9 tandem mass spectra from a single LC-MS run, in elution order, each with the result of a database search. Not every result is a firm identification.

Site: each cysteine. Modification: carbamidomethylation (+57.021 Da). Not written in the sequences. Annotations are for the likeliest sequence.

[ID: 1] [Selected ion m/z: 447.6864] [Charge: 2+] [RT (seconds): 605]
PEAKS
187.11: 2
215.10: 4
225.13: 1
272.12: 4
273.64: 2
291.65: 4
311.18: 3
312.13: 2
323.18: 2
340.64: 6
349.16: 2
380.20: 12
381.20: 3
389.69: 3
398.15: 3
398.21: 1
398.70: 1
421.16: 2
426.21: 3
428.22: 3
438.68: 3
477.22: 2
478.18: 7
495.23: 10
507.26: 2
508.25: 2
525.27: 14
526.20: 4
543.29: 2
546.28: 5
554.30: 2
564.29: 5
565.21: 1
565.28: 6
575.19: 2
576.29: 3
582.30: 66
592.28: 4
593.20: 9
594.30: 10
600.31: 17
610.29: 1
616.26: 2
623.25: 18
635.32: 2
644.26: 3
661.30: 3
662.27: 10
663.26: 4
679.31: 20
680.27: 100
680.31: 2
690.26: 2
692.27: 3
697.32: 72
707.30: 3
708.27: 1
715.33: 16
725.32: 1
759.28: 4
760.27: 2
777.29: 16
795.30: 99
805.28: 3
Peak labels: 526.20 (y4), 623.25 (y5 +P), 312.13 (y5^2+), 680.27 (y6 +G), 340.64 (y6^2+), 795.30 (y7 +D), 398.15 (y7^2+), 215.10 (b2 +VD), 272.12 (b3 +G), 525.27 (b5 +PR), 692.27 (b6 +S(+79.97)), 428.22 (y4-H3PO4), 582.30 (y6-H3PO4), 662.27 (y6-H2O), 291.65 (y6-H3PO4^2+), 697.32 (y7-H3PO4), 777.29 (y7-H2O), 349.16 (y7-H3PO4^2+), 507.26 (b5-H2O), 508.25 (b5-NH3), 594.30 (b6-H3PO4), 187.11 (a2), 398.70 (precursor-H3PO4^2+), 438.68 (precursor-H2O^2+), 311.18 (int(GPR)), 421.16 (int(PRS(+79.97))), 426.21 (int(DGPR)), 478.18 (int(GPRS(+79.97)))
Best hit: VDGPRS(+79.97)PS [0.98]
Explained intensity: 74%; Protein match: Serine/arginine-rich splicing factor 1 (SRSF1, Q07955); Position in protein: 194-201

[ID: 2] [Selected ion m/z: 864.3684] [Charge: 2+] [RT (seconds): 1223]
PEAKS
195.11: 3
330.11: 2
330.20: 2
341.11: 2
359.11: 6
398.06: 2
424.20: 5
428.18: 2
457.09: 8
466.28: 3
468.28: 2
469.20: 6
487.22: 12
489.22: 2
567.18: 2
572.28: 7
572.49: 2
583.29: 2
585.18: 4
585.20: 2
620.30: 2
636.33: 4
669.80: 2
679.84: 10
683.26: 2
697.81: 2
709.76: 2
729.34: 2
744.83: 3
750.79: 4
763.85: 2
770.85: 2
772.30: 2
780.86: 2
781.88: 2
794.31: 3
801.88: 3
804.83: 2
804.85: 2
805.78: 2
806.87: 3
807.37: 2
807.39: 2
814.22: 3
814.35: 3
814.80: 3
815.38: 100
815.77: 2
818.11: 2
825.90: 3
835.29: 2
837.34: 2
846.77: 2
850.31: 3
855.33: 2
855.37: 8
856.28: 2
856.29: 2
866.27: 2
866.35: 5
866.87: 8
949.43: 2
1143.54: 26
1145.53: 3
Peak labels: 330.20 (y3 +PLT), 949.43 (y8), 1143.54 (y10 +PP), 572.28 (y10^2+), 636.33 (y11^2+ +K), 679.84 (y12^2+ +S), 780.86 (y14^2+ +SD), 457.09 (b4), 585.20 (b5 +K), 804.85 (b14^2+), 468.28 (y4-H2O), 359.11 (b4-H3PO4), 487.22 (b5-H3PO4), 567.18 (b5-H2O), 815.38 (precursor-H3PO4^2+), 855.37 (precursor-H2O^2+), 195.11 (int(PP))
Best hit: S(+79.97)SDSKPPSCSERPLT [0.90]; alternatively SS(+79.97)DSKPPSCSERPLT [0.05]
Too few site-determining ions to place the modification firmly.
Explained intensity: 62%; Protein match: Rho GTPase-activating protein 26 (ARHGAP26, Q9UNA1); Position in protein: 588-602

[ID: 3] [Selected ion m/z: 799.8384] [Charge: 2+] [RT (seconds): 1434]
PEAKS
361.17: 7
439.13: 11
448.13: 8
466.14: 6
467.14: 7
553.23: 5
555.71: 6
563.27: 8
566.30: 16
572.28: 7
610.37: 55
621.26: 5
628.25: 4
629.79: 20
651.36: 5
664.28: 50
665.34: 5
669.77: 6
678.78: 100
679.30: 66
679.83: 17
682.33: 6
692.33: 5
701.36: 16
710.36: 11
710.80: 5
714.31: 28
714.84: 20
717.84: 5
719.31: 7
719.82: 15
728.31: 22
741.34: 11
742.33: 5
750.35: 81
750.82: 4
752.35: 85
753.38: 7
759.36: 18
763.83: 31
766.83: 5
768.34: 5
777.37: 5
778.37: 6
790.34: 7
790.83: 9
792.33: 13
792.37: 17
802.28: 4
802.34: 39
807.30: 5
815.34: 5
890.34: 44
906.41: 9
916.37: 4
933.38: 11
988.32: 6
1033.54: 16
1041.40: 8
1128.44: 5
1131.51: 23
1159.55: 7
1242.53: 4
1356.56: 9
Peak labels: 664.28 (y5), 777.37 (y6 +L), 906.41 (y7 +E), 1131.51 (y9 +PQ), 466.14 (b4), 933.38 (b8), 566.30 (y5-H3PO4), 759.36 (y6-H2O), 1033.54 (y9-H3PO4), 448.13 (b4-H2O), 802.28 (b7-H2O), 766.83 (precursor-CH4SO^2+), 778.37 (y6 isotope)
Best hit: ACSM(+15.99)PQELPQS(+79.97)PR at M+2 [0.80]; alternatively something else [0.20]

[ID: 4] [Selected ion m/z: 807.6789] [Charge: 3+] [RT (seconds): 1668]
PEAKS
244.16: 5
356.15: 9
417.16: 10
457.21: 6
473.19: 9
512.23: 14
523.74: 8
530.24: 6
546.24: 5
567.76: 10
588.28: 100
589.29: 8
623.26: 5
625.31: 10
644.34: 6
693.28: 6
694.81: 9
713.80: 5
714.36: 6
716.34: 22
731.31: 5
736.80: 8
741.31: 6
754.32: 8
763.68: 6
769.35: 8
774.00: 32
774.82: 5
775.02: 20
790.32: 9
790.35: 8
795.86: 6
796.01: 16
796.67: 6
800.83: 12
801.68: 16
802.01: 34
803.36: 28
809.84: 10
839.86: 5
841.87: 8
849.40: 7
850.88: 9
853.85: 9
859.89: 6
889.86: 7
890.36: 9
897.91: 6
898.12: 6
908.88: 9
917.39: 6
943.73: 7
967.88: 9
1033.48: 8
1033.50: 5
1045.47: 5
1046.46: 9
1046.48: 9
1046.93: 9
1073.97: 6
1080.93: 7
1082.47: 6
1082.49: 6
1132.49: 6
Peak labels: 244.16 (y2 +PK), 588.28 (y5 +PCS), 716.34 (y6 +Q), 803.36 (y7 +S), 1045.47 (y9 +NQ), 1132.49 (y10 +S), 889.86 (y16^2+), 1046.46 (y19^2+ +SLL), 417.16 (b4), 530.24 (b5 +L), 809.84 (b15^2+), 917.39 (b17^2+ +SQ), 457.21 (y8-H2O^2+), 512.23 (b5-H2O), 625.31 (b6-H2O), 849.40 (b8-H2O), 1033.50 (b10-H3PO4), 736.80 (b14-H2O^2+), 800.83 (b15-H2O^2+), 908.88 (b17-NH3^2+), 1080.93 (b20-NH3^2+), 775.02 (precursor-H3PO4^3+), 801.68 (precursor-H2O^3+), 802.01 (precursor-NH3^3+), 890.36 (y16^2+ isotope)
Best hit: EEASLLSHS(+79.97)PGTSNQSQPCSPK [0.80]; alternatively EEASLLS(+79.97)HSPGTSNQSQPCSPK [0.10]
Too few site-determining ions to place the modification firmly.
Protein match: mRNA (2'-O-methyladenosine-N(6)-)-methyltransferase (PCIF1, Q9H4Z3); Position in protein: 11-32

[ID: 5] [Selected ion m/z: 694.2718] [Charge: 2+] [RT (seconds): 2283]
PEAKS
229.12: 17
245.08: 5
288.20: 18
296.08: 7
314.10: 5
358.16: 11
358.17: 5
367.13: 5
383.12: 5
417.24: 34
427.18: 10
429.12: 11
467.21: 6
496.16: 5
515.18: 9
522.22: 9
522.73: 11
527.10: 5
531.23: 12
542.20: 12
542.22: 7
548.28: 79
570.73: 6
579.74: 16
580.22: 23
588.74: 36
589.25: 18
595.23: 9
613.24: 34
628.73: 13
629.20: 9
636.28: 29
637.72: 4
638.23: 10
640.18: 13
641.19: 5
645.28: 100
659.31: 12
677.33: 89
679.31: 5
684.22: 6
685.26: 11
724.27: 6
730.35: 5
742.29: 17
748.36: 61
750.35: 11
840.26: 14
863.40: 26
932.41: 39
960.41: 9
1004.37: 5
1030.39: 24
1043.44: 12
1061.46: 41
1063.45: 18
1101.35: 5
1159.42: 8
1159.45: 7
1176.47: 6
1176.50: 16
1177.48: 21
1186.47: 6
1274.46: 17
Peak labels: 288.20 (y2 +LR), 417.24 (y3 +E), 548.28 (y4 +M), 677.33 (y5 +E), 748.36 (y6 +A), 863.40 (y7 +D), 1030.39 (y8 +S(+79.97)), 1159.42 (y9 +E), 580.22 (y9^2+), 1274.46 (y10 +D), 637.72 (y10^2+), 229.12 (b2 +LD), 358.16 (b3 +E), 640.18 (b5 +S(+79.97)D), 840.26 (b7 +AE), 659.31 (y5-H2O), 730.35 (y6-H2O), 932.41 (y8-H3PO4), 1061.46 (y9-H3PO4), 531.23 (y9-H3PO4^2+), 1176.50 (y10-H3PO4), 588.74 (y10-H3PO4^2+), 628.73 (y10-H2O^2+), 427.18 (b4-H3PO4), 542.22 (b5-H3PO4), 613.24 (b6-H3PO4), 742.29 (b7-H3PO4), 645.28 (precursor-H3PO4^2+), 685.26 (precursor-H2O^2+), 527.10 (int(DES(+79.97)D))
Best hit: LDES(+79.97)DAEMELR [0.99]
Explained intensity: 72%; Protein match: Very-long-chain (3R)-3-hydroxyacyl-CoA dehydratase 3 (HACD3, Q9P035); Position in protein: 111-121

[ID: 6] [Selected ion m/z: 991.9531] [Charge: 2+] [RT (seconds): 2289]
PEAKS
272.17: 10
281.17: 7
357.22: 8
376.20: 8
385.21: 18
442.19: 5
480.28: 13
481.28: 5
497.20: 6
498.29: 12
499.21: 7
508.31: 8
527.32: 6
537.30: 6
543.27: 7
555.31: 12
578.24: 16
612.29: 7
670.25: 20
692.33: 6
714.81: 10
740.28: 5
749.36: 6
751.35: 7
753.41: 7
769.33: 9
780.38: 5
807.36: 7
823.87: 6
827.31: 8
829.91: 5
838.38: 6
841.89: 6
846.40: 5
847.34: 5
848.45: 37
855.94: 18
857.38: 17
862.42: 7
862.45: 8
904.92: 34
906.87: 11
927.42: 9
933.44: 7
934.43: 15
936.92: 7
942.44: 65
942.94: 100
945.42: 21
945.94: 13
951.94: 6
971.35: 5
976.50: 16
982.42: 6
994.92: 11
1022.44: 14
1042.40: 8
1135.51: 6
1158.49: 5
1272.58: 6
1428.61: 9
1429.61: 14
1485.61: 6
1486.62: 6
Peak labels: 272.17 (y2 +PR), 670.25 (y6), 769.33 (y7 +V), 1428.61 (y14), 714.81 (y14^2+), 1485.61 (y15 +G), 904.92 (y18^2+ +PLL), 385.21 (b4), 498.29 (b5 +L), 555.31 (b6 +G), 855.94 (y18-H3PO4^2+), 480.28 (b5-H2O), 537.30 (b6-H2O), 527.32 (a6), 1429.61 (y14 isotope), 1486.62 (y15 isotope)
Best hit: SSPLLGPSSTSEAVGSSS(+79.97)PR [0.60]; alternatively SSPLLGPSSTSEAVGS(+79.97)SSPR [0.15]; alternatively SSPLLGPSSTSEAVGSS(+79.97)SPR [0.15]
Too few site-determining ions to place the modification firmly.
Protein match: Pleckstrin homology domain-containing family S member 1 (PLEKHS1, Q5SXH7); Position in protein: 153-172

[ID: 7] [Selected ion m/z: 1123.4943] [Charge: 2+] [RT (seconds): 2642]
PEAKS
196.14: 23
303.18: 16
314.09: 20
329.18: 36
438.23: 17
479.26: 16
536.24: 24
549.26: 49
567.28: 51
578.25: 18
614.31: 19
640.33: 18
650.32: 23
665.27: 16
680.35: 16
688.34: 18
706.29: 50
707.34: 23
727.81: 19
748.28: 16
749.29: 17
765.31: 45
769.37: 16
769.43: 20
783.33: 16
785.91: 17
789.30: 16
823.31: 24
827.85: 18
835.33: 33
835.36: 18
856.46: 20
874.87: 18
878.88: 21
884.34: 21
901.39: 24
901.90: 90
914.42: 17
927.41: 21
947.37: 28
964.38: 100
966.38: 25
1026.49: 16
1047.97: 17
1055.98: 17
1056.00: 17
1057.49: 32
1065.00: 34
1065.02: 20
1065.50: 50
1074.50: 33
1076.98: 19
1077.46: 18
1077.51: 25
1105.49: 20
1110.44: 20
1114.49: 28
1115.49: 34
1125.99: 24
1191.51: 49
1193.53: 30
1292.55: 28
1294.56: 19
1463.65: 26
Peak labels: 303.18 (y2 +QR), 706.29 (y5 +ENC), 835.33 (y6 +E), 964.38 (y7 +E), 1077.46 (y8 +I), 1191.51 (y9 +N), 1292.55 (y10 +T), 329.18 (b3 +QLS), 783.33 (b7), 765.31 (b7-H2O)
Best hit: QLSSS(+79.97)VTGLTNIEEENCQR at M+1 [0.40]; alternatively QLSS(+79.97)SVTGLTNIEEENCQR at M+1 [0.40]; alternatively QLSSSVT(+79.97)GLTNIEEENCQR at M+1 [0.10]
Too few site-determining ions to place the modification firmly.
Protein match: Ras GTPase-activating-like protein IQGAP1 (IQGAP1, P46940); Position in protein: 478-496

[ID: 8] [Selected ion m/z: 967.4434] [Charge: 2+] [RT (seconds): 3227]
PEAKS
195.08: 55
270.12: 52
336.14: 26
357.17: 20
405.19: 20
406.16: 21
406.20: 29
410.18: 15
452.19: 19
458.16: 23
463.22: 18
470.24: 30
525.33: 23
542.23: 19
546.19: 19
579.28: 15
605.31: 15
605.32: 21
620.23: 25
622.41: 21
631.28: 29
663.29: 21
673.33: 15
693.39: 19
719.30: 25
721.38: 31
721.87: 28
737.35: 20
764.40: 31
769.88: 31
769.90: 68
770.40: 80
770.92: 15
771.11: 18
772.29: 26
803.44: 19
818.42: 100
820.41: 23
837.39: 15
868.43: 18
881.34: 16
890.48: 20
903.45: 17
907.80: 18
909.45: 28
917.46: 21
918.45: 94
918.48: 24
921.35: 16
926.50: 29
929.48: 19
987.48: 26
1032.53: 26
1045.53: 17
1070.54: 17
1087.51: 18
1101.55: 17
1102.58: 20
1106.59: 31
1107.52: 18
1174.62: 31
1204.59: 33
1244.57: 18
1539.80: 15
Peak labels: 405.19 (y3 +EEK), 605.31 (y5 +SI), 1102.58 (y10), 721.38 (y14^2+), 769.90 (y15^2+ +P), 818.42 (y16^2+ +P), 663.29 (b7-H3PO4), 987.48 (b11-H3PO4), 918.45 (precursor-H3PO4^2+), 770.40 (y15^2+ isotope)
Best hit: MS(+79.97)PPPGNAGPVIMSIEEK [0.75]; alternatively something else [0.25]

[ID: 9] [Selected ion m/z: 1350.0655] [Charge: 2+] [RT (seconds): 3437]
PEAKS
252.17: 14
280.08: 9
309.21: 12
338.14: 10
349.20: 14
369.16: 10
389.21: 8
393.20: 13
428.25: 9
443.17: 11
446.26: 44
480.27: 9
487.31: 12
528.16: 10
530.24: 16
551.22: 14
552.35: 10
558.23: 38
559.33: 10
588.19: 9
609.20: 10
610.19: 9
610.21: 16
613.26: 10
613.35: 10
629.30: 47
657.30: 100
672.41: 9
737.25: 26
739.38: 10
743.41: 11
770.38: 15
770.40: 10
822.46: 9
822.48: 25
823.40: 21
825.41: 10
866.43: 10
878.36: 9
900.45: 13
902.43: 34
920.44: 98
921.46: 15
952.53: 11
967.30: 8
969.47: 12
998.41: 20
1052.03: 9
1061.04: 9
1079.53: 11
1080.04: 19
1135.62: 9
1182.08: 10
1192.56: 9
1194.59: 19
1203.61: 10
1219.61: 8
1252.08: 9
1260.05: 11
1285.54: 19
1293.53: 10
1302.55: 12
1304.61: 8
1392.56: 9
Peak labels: 349.20 (y3 +TTK), 446.26 (y4 +P), 613.26 (y5 +S(+79.97)), 823.40 (y7 +PL), 920.44 (y8 +P), 1302.55 (y11 +QSS(+79.97)), 428.25 (y4-H2O), 822.46 (y8-H3PO4), 902.43 (y8-H2O), 558.23 (b5-H3PO4), 657.30 (b6-H3PO4), 770.38 (b7-H3PO4)
Best hit: T(+79.97)PS(+79.97)PLVLEGTIEQSS(+79.97)PPLS(+79.97)PTTK [0.70]; alternatively T(+79.97)PS(+79.97)PLVLEGTIEQS(+79.97)SPPLS(+79.97)PTTK [0.15]; alternatively something else [0.15]
Too few site-determining ions to place the modification firmly.
Protein match: Lymphocyte-specific protein 1 (LSP1, P33241); Position in protein: 175-197

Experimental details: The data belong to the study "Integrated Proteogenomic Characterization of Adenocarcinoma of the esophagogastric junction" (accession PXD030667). This one is from Homo sapiens. Protease for the digest: trypsin. Instrument used: autoflex.